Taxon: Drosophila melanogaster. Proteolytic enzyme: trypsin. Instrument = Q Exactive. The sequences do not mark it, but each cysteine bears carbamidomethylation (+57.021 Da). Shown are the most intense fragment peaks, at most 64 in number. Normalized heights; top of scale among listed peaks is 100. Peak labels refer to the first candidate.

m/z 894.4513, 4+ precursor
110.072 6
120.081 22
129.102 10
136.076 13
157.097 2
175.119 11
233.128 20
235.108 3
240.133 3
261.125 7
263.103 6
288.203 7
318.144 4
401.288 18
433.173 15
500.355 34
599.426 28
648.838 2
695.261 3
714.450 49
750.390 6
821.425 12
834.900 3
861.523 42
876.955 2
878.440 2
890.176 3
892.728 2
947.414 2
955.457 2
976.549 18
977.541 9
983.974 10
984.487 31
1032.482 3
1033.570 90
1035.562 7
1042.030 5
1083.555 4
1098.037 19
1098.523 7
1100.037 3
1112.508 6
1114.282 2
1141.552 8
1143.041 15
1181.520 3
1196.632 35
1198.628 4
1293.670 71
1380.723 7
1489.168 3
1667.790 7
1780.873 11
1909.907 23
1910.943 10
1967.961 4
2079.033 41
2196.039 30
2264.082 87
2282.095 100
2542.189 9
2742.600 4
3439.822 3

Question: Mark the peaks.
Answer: y1 = 175.12, y2 = 288.20, y3 = 401.29, y4 = 500.36, y5 = 599.43, y6 = 714.45, y7 = 861.52, y8 = 976.55, y9 = 1033.57, y10 = 1196.63, y11 = 1293.67, y12 = 1380.72, b6 = 750.39, b7 = 821.43, b8 = 984.49, b9 = 1083.56, b14 = 1667.79, b15 = 1780.87, b16 = 1909.91, b16++ = 955.46, b17++ = 983.97, b19++ = 1098.04, b20 = 2282.10, b20++ = 1141.55, b22 = 2542.19, b2-NH3 = 240.13, b2-H2O++ = 120.08, b20-H2O = 2264.08, p-NH3++++ = 890.18, int. PY-CO = 233.13, int. AY = 235.11, int. PY = 261.13, int. DF = 263.10, int. PYG = 318.14, int. PYGD = 433.17, imm. H = 110.07, imm. Y = 136.08

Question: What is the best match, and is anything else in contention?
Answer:
1) KQFAQFAYVSLCSHIEGLDSPYGDFDVVIIR (99%)

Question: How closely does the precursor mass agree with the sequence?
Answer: The m/z calculates to 894.4473, so the error is +4.4 ppm.

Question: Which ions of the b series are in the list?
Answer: b6, b7, b8, b9, b14, b15, b16, b17, b19, b20 and b22.